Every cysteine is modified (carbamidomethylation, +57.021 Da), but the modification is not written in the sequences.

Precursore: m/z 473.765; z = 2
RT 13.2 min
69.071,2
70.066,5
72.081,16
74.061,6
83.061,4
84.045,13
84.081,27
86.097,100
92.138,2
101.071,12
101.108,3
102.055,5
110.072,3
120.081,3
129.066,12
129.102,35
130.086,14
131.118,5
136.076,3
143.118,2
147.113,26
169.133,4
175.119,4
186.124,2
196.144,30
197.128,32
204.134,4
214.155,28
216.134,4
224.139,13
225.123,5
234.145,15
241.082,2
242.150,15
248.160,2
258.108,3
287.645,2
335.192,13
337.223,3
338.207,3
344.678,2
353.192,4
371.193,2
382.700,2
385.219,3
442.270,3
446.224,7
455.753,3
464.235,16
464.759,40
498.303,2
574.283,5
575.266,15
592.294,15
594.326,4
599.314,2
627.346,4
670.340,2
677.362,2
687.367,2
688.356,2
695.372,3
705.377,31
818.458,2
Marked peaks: {"74.06": "imm T", "84.05": "imm E-H2O", "84.08": "imm K-NH3", "86.10": "imm L/I", "101.07": "a1", "101.11": "imm K", "102.06": "imm E", "129.10": "y1-H2O", "130.09": "y1-NH3", "147.11": "y1", "214.16": "a2", "216.13": "y2-H2O", "224.14": "b2-H2O", "225.12": "b2-NH3", "234.15": "y2", "242.15": "b2", "258.11": "int QE", "287.65": "y5-H2O++", "335.19": "y3", "337.22": "b3-H2O", "338.21": "b3-NH3", "344.68": "y6-NH3++", "353.19": "y6++", "371.19": "int LQE", "446.22": "y4-H2O", "464.24": "y4", "464.76": "prec-H2O++", "574.28": "y5-H2O", "575.27": "y5-NH3", "592.29": "y5", "594.33": "b5-H2O", "687.37": "y6-H2O", "688.36": "y6-NH3", "695.37": "b6-H2O", "705.38": "y6", "818.46": "y7"}
Suggested sequence: QILQETSK (very strong, 99%)
Mods: none
Intensity explained: 76%
Backbone bonds with an ion: 7 of 7
Protein match: Extracellular solute-binding protein family 1 (Cthe_1020, A3DE73)
Residues: 452-459
Protein's organism: Acetivibrio thermocellus
Precursor neutral mass: 945.515 Da
Order not fixed by the main ion series: none

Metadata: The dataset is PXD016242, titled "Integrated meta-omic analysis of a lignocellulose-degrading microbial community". Digestion of the proteins employed trypsin. MS instrument: Q Exactive | fragmentation: HCD.